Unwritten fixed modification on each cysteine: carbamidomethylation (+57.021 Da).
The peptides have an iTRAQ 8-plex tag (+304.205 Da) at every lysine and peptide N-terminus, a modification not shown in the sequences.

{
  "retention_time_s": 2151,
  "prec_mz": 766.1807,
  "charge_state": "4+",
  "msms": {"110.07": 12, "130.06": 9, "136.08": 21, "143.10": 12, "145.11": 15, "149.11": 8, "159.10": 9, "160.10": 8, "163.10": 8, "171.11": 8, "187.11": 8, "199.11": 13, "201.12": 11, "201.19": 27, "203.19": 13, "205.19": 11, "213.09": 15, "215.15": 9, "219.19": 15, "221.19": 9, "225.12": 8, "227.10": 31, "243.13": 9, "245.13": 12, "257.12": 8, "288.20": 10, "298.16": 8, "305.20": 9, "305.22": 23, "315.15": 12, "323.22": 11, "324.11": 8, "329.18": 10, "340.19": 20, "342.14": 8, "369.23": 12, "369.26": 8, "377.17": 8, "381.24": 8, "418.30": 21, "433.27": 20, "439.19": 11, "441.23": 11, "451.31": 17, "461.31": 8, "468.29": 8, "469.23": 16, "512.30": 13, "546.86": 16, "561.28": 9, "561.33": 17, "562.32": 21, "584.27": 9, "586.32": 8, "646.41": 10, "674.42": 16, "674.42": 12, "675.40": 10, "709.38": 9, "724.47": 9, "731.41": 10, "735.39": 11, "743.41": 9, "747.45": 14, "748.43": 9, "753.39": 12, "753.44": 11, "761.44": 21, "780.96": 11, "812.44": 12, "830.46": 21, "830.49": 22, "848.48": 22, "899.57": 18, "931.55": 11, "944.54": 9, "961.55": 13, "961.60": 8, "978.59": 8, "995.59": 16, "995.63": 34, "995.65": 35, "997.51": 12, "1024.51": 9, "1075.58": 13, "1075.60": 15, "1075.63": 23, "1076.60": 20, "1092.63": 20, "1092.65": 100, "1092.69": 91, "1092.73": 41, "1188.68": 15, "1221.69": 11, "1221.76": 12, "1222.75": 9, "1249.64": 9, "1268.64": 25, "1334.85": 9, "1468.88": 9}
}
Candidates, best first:
* QQLSSLNLTPDPELEPPPKPPR	very high
Chemical formula: C123[13C]14H225N35[15N]2O41; Precursor mass error: -4.3 ppm; Bonds covered: 12 of 21; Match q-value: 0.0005; Source protein: Molecule interacting with CasL protein 1 (MICAL1, A0ABI7VWA0); Position in protein: 853-874; Observed mass: 3060.694 Da; Residues whose order the peaks leave open: T9-D11, P12-E15, P17-K19, P20-R22
Peaks accounted for:
- 1092.69: y7
- 995.63: y6
- 848.48: b5
- 761.44: b4
- 830.46: b5-H2O
- 433.27: b1
- 561.33: b2
- 469.23: internal-PELE
- 674.42: b3
- 1188.68: b8
- 1075.60: b7
- 961.55: b6
- 369.23: y3
- 780.96: y11^2
- 329.18: internal-QLS
- 646.41: a3
- 944.54: b6-NH3
- 724.47: internal-PPPK
- 978.59: y6-NH3

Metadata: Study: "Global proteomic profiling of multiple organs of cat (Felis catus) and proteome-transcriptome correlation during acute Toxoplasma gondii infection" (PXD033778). organism=Felis catus. Experimental condition: time: 7 days post-infection. The proteins were cleaved with trypsin. Which instrument? TripleTOF 5600.